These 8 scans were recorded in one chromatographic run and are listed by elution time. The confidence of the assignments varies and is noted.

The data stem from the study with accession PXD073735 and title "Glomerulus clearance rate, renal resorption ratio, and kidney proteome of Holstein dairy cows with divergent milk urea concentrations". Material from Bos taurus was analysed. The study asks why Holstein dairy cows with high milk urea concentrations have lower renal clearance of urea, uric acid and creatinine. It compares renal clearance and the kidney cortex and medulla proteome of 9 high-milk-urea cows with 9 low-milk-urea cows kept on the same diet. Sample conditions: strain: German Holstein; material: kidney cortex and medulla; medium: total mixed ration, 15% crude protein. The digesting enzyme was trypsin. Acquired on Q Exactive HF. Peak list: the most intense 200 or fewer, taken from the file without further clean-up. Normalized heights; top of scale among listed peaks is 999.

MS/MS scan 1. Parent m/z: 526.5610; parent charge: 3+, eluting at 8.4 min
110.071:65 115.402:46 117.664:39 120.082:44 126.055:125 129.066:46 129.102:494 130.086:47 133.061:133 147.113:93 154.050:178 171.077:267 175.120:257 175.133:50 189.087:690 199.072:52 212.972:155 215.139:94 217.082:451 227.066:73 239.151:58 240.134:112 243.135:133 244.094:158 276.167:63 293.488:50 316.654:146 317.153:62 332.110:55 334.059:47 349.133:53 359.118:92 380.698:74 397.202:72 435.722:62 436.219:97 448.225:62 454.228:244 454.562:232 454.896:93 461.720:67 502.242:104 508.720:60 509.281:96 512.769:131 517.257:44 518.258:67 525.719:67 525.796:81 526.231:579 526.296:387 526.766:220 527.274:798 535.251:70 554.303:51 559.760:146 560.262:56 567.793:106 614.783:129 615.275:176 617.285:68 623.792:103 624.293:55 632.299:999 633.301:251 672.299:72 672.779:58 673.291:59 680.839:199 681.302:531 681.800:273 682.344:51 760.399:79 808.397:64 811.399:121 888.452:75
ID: SEDQDDQKPGSSER (confident, 99%)
Explained peaks:
| m/z | ion |
|---|---|
| 175.120 | y1 |
| 189.087 | a2 |
| 199.072 | b2-H2O |
| 217.082 | b2 |
| 244.094 | internal DQ |
| 316.654 | y6^2 |
| 317.153 | y6^2+i |
| 332.110 | b3 |
| 359.118 | internal DQD |
| 380.698 | y7^2 |
| 435.722 | y8-H2O^2 |
| 436.219 | y8-NH3^2 |
| 502.242 | y9^2 |
| 535.251 | y5 |
| 559.760 | y10^2 |
| 560.262 | y10^2+i |
| 614.783 | y11-H2O^2 |
| 615.275 | y6-NH3 |
| 623.792 | y11^2 |
| 624.293 | y11^2+i |
| 632.299 | y6 |
| 633.301 | y6+i |
| 672.299 | y12-H2O^2 |
| 672.779 | y12-NH3^2 |
| 681.302 | y12^2 |
| 681.800 | y12^2+i |
| 760.399 | y7 |
| 888.452 | y8 |

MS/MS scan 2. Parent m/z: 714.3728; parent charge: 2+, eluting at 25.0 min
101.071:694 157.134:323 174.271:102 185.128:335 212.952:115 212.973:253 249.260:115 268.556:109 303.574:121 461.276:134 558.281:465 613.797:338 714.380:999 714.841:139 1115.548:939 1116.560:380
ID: ALQPLEEGEGKEK (probable, 90%)
Protein: Major vault protein (MVP, Q3SYU9)
Residues: 336-348
Explained peaks:
| m/z | ion |
|---|---|
| 101.071 | imm. Q |
| 157.134 | a2 |
| 185.128 | b2 |
| 461.276 | y4 |
| 558.281 | y10^2 |
| 613.797 | y11-NH3^2 |
| 1115.548 | y10 |
| 1116.560 | y10+i |

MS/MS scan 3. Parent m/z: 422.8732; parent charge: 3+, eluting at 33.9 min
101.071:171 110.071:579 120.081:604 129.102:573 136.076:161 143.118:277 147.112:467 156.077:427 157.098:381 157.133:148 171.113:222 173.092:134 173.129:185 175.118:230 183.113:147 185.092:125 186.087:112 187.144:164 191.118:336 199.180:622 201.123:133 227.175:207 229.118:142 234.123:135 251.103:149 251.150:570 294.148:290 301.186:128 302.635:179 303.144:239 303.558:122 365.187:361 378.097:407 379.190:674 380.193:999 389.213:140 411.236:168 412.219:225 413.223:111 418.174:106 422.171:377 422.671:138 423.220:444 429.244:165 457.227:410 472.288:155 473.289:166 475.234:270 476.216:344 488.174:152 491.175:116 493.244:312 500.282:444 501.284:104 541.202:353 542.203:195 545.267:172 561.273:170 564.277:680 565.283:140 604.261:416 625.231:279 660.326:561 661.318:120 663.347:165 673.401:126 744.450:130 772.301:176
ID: LIDDM[+15.9949]VAQAM[+15.9949]K (confident, 99%)
Protein: Isocitrate dehydrogenase [NADP] cytoplasmic (IDH1, Q9XSG3)
Residues: 250-260
Explained peaks:
| m/z | ion |
|---|---|
| 101.071 | imm. Q |
| 129.102 | y1-H2O |
| 147.112 | y1 |
| 199.180 | a2 |
| 227.175 | b2 |
| 294.148 | y2 |
| 301.186 | y3-CH4SO |
| 365.187 | y3 |
| 378.097 | internal DDM[+15.9949] |
| 418.174 | internal AQAM[+15.9949] |
| 429.244 | y4-CH4SO |
| 457.227 | b4 |
| 475.234 | y4-H2O |
| 476.216 | y4-NH3 |
| 491.175 | internal IDDM[+15.9949] |
| 493.244 | y4 |
| 500.282 | y5-CH4SO |
| 501.284 | y5-CH4SO+i |
| 564.277 | y5 |
| 565.283 | y5+i |
| 604.261 | b5 |
| 663.347 | y6 |

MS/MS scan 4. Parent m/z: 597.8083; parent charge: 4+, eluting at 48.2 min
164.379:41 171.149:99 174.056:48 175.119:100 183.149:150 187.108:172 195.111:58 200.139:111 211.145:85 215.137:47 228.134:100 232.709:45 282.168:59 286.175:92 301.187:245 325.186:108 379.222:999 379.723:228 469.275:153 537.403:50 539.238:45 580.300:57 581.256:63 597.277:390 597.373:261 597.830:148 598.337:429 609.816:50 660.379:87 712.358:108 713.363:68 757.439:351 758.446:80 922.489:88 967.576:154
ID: SVVVANYEESIKM[+15.9949]PINEPAPGK (probable, 90%)
Protein: 4-hydroxyphenylpyruvate dioxygenase (HPD, Q5EA20)
Residues: 226-247
Explained peaks:
| m/z | ion |
|---|---|
| 187.108 | b2 |
| 286.175 | b3 |
| 301.187 | y3 |
| 325.186 | internal PIN |
| 469.275 | y5 |
| 580.300 | y6-H2O |
| 712.358 | y7 |
| 713.363 | y7+i |
| 922.489 | y9 |

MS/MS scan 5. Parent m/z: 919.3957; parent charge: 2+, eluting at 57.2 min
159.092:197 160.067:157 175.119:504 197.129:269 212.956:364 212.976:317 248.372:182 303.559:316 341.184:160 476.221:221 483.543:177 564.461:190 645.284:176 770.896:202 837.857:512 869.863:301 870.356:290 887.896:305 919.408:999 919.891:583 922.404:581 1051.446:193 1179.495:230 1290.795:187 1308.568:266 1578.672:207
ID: VPWM[+15.9949]EQEGPEYWDR (confident, 99%)
Explained peaks:
| m/z | ion |
|---|---|
| 159.092 | imm. W |
| 175.119 | y1 |
| 197.129 | b2 |
| 476.221 | y3 |
| 837.857 | y13-CH4SO^2 |
| 869.863 | y13^2 |
| 922.404 | y7 |
| 1051.446 | y8 |
| 1179.495 | y9 |

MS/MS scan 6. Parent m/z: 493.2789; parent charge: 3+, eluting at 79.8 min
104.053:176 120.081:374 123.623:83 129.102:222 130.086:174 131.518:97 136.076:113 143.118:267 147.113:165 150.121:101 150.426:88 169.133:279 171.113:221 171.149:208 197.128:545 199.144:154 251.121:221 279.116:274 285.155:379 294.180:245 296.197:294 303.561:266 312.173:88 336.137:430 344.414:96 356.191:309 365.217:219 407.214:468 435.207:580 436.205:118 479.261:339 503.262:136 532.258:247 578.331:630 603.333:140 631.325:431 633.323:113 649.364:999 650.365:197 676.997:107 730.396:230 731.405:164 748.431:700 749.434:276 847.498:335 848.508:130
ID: MFGVPVVVAVNAFK (confident, 99%)
Protein: C-1-tetrahydrofolate synthase, cytoplasmic (MTHFD1, A4FUD0)
Residues: 747-760
Explained peaks:
| m/z | ion |
|---|---|
| 104.053 | imm. M |
| 120.081 | imm. F |
| 129.102 | y1-H2O |
| 130.086 | y1-NH3 |
| 143.118 | internal VA-CO |
| 147.113 | y1 |
| 169.133 | internal VP-CO |
| 171.113 | internal VA |
| 171.149 | internal VV-CO |
| 197.128 | internal VP |
| 199.144 | internal VV |
| 251.121 | a2 |
| 279.116 | b2 |
| 285.155 | internal AVN |
| 294.180 | y2 |
| 296.197 | internal VPV |
| 336.137 | b3 |
| 356.191 | internal AVNA |
| 365.217 | y3 |
| 435.207 | b4 |
| 479.261 | y4 |
| 532.258 | b5 |
| 578.331 | y5 |
| 603.333 | a6 |
| 631.325 | b6 |
| 649.364 | y6 |
| 650.365 | y6+i |
| 730.396 | b7 |
| 731.405 | b7+i |
| 748.431 | y7 |
| 749.434 | y7+i |
| 847.498 | y8 |
| 848.508 | y8+i |

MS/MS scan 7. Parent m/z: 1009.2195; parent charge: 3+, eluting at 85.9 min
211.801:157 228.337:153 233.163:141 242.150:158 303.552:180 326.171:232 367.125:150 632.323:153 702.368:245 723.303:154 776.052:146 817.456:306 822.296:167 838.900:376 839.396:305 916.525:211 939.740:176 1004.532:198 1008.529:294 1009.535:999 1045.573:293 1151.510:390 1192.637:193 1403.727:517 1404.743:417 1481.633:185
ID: LLGVETLVVTNAAGGLNPNFEVGDIMLIR (possible, 60%) or anything else (possible, 40%)
Explained peaks:
| m/z | ion |
|---|---|
| 702.368 | y12^2 |
| 817.456 | y7 |
| 916.525 | y8 |
| 1045.573 | y9 |
| 1192.637 | y10 |
| 1403.727 | y12 |

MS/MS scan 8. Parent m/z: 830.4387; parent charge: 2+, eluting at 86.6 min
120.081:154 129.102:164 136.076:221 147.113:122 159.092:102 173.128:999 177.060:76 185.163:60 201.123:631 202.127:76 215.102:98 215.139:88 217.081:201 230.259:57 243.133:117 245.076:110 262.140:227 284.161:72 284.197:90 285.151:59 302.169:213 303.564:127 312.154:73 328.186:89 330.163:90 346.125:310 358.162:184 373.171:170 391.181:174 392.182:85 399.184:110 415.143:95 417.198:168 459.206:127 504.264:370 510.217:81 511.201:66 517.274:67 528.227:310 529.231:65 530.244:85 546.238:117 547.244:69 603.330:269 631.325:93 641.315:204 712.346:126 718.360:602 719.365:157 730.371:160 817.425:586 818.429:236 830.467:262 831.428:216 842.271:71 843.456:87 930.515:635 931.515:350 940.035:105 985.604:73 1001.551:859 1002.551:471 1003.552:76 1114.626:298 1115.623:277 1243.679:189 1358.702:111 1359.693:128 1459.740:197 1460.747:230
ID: SLTDELALVDVLEDK (confident, 99%)
Explained peaks:
| m/z | ion |
|---|---|
| 129.102 | y1-H2O |
| 147.113 | y1 |
| 173.128 | a2 |
| 201.123 | b2 |
| 202.127 | b2+i |
| 215.102 | internal VD |
| 215.139 | internal LT |
| 217.081 | internal TD |
| 243.133 | internal EL |
| 245.076 | internal DE |
| 262.140 | y2 |
| 284.161 | b3-H2O |
| 284.197 | internal ALV |
| 302.169 | b3 |
| 312.154 | internal LTD-H2O |
| 328.186 | internal LVD |
| 330.163 | internal LTD |
| 346.125 | internal TDE |
| 358.162 | internal DEL |
| 373.171 | y3-H2O |
| 391.181 | y3 |
| 392.182 | y3+i |
| 399.184 | b4-H2O |
| 417.198 | b4 |
| 459.206 | internal LTDE |
| 504.264 | y4 |
| 528.227 | b5-H2O |
| 529.231 | b5-H2O+i |
| 546.238 | b5 |
| 547.244 | b5+i |
| 603.330 | y5 |
| 641.315 | b6-H2O |
| 712.346 | b7-H2O |
| 718.360 | y6 |
| 719.365 | y6+i |
| 817.425 | y7 |
| 818.429 | y7+i |
| 930.515 | y8 |
| 931.515 | y8+i |
| 1001.551 | y9 |
| 1002.551 | y9+i |
| 1003.552 | y9+2i |
| 1114.626 | y10 |
| 1115.623 | y10+i |
| 1243.679 | y11 |
| 1358.702 | y12 |
| 1459.740 | y13 |
| 1460.747 | y13+i |